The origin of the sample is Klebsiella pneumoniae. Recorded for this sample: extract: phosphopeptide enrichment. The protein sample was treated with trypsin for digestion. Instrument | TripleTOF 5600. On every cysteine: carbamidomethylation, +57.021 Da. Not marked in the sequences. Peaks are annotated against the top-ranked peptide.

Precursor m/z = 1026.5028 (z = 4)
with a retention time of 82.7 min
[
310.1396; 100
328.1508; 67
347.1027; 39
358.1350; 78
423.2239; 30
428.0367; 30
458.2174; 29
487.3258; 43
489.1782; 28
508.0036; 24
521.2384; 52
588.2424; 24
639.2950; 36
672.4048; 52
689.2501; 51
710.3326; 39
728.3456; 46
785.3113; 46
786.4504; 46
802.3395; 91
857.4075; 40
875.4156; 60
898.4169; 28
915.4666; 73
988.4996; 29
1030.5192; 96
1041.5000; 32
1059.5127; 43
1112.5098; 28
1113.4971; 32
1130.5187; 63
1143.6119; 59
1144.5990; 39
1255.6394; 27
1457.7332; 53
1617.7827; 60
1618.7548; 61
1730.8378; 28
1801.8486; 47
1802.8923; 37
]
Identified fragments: y4 487.3258; y6 672.4048; y7 786.4504; y9 1030.5192; y10 1143.6119; y13 1457.7332; y14 1617.7827; y15 1730.8378; y16 1801.8486; b3 358.1350; b4 489.1782; b6 689.2501; b7 802.3395; b11 1130.5187; y15-NH3++ 857.4075; b7-NH3 785.3113; b11-H2O 1112.5098; b11-NH3 1113.4971; int(PET-H2O) 310.1396; int(PET) 328.1508; int(CGE) 347.1027
Proposed peptide: NDQMAELLSGALAPETLSEAFIAICGEQLDENGQNLIK
Probability correct: 90%
Precursor mass error: -1.3 ppm
Species: Klebsiella pneumoniae
Precursor neutral mass: 4101.982 Da
Order not fixed by the main ion series: N1-Q3, A5-E6, L8-A11, L12-I22, G26-Q28, D30-E31, G33-Q34, N35-K38